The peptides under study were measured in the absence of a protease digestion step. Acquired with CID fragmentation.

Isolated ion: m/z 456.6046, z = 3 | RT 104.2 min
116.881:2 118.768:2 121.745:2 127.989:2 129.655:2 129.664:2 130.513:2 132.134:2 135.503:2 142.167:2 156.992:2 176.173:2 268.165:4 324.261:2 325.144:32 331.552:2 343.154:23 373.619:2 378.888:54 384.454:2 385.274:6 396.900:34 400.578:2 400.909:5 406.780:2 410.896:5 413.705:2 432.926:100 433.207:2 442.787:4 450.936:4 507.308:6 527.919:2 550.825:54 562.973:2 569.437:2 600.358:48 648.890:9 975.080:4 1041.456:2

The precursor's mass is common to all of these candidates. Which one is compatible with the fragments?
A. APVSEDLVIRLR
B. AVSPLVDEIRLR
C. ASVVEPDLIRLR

A. Matches (b and y ions) = 7 for A, 2 for B and 1 for C.

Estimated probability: 0.99
Marked peaks: y6++ 385.274; y7++ 442.787; y8++ 507.308; y9++ 550.825; y10++ 600.358; y10+++ 400.578; y11++ 648.890; y11+++ 432.926; b3 268.165